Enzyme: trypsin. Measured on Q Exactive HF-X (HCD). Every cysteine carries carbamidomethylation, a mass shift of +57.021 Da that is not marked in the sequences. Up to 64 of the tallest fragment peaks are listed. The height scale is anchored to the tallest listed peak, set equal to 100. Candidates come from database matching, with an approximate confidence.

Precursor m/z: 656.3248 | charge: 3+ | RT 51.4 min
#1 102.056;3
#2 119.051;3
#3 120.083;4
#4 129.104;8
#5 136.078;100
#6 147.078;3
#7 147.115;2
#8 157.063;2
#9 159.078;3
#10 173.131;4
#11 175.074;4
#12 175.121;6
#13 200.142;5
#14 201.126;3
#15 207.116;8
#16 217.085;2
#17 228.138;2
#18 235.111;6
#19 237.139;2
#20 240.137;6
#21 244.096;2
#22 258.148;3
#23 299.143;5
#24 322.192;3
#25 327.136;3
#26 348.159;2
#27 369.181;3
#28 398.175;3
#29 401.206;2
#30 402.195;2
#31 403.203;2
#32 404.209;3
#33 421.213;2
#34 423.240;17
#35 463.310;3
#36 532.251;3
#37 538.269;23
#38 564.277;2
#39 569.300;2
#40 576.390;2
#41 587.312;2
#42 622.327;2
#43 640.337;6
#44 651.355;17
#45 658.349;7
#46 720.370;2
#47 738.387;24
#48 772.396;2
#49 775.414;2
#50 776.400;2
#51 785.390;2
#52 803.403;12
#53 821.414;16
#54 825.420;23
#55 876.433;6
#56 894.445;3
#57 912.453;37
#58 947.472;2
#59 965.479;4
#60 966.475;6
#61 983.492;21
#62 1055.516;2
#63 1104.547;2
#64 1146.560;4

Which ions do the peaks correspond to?
- 175.12: y1 +R
- 322.19: y2 +F
- 423.24: y3 +T
- 538.27: y4 +D
- 651.36: y5 +L
- 738.39: y6 +S
- 825.42: y7 +S
- 912.45: y8 +S
- 983.49: y9 +A
- 1146.56: y10 +Y
- 258.15: b2 +EK
- 587.31: b5 +ESL
- 658.35: b6 +A
- 821.41: b7 +Y
- 1055.52: b9 +YA
- 720.37: y6-H2O
- 404.21: y7-H2O++
- 894.45: y8-H2O
- 965.48: y9-H2O
- 240.14: b2-H2O
- 369.18: b3-H2O
- 569.30: b5-H2O
- 640.34: b6-H2O
- 803.40: b7-H2O
- 966.48: b8-H2O
- 102.06: a1
- 147.08: internal SS-CO
- 157.06: internal SS-H2O
- 159.08: internal AS
- 173.13: internal SL-CO
- 175.07: internal SS
- 201.13: internal SL
- 207.12: internal AY-CO
- 217.09: internal ES
- 235.11: internal AY
- 299.14: internal YY-CO
- 327.14: internal YY
- 398.18: internal AYY
- 401.21: internal ESLA
- 120.08: immonium F
- 136.08: immonium Y

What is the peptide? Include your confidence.
EKESLAYYASSSLDTFR
Assignment confidence: 0.99

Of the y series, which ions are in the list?
y1, y2, y3, y4, y5, y6, y7, y8, y9 and y10.